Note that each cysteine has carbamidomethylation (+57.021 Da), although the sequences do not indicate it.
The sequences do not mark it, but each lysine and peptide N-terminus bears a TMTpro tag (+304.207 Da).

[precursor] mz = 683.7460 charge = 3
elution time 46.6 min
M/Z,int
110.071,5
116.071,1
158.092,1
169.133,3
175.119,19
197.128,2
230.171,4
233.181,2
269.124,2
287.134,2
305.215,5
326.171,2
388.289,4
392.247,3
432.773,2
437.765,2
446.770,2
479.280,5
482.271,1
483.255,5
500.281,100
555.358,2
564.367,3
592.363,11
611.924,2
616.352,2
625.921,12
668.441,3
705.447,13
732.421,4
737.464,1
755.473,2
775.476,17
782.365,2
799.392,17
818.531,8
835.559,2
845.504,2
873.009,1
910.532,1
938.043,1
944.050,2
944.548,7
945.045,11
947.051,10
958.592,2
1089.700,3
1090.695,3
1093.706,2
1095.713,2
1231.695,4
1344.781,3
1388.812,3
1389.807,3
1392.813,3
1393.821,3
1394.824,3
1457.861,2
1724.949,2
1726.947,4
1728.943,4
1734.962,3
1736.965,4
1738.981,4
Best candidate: SSIIIKPSDPVER - confident
Modified residues: only the fixed ones | Calculated monoisotopic mass: 2048.2127 Da | Precursor mass error: +1.7 ppm | Explained intensity: 68% | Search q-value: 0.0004 | From protein: Leucine zipper protein 1 (LUZP1, Q86V48) | Position in protein: 877-889 | Organism: Homo sapiens | Residues the ladder does not order: P7-D9, P10-E12
Labelled peaks: 158.092 -> y1-NH3, 169.133 -> PV-CO internal, 175.119 -> y1, 197.128 -> PV internal, 287.134 -> y2-NH3, 305.215 -> tag ion, 326.171 -> PVE internal, 392.247 -> b1, 479.280 -> b2, 482.271 -> y4-H2O, 483.255 -> y4-NH3, 500.281 -> y4, 564.367 -> a3, 592.363 -> b3, 616.352 -> y8++, 625.921 -> b6++, 705.447 -> b4, 732.421 -> KPSD internal, 775.476 -> b9++, 782.365 -> y7-NH3, 799.392 -> y7, 818.531 -> b5, 1231.695 -> y8, 1344.781 -> y9, 1457.861 -> y10

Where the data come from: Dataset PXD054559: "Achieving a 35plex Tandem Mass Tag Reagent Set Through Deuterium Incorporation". The sample material stems from Homo sapiens. Sample details: material: cells. Enzyme: trypsin. Method used for fragmentation: HCD.